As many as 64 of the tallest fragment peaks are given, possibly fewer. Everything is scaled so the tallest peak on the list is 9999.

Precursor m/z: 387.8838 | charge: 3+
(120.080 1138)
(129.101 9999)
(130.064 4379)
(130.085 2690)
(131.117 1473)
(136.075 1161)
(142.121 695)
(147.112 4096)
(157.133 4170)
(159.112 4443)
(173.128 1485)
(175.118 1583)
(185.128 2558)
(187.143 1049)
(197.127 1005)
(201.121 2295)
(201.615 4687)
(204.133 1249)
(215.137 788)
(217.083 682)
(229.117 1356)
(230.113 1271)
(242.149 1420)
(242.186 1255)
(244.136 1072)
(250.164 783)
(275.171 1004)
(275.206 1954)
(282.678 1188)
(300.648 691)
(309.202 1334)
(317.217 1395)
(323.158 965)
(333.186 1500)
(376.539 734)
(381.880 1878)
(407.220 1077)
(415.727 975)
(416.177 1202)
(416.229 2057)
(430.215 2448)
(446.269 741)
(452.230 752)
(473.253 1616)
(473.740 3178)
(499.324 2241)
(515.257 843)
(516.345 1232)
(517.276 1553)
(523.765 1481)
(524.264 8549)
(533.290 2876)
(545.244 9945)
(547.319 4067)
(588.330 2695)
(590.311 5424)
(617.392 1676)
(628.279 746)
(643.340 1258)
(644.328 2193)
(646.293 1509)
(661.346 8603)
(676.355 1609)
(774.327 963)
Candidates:
* RSWDTQIKK, 99%
Mods: none; Elemental formula: C51H84N16O15; Monoisotopic mass: 1160.6302 Da; Error: -0.5 ppm; Intensity explained: 30%; Cleavages seen: 6 of 8; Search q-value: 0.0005; Source protein: Histone RNA hairpin-binding protein (cdl-1, Q09599); Location: 258-266; Residues whose order the peaks leave open: R1-S2, Q6-I7
Assignments: 147.11 -> y1 +K; 275.21 -> y2 +K; 516.35 -> y4 +QI; 617.39 -> y5 +T; 309.20 -> y5²⁺; 244.14 -> b2 +RS; 430.22 -> b3 +W; 545.24 -> b4 +D; 646.29 -> b5 +T; 129.10 -> y1-H2O; 130.09 -> y1-NH3; 499.32 -> y4-NH3; 250.16 -> y4-NH3²⁺; 628.28 -> b5-H2O; 381.88 -> precursor-H2O³⁺

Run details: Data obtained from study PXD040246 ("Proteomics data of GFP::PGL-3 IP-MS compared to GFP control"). Source species: Caenorhabditis elegans. Sample details: material: embryos; treatment: heat stress (26 °C); extract: GFP-Trap immunoprecipitation. Protein digestion was performed with trypsin. MS/MS on Orbitrap Exploris 480, fragmentation by HCD.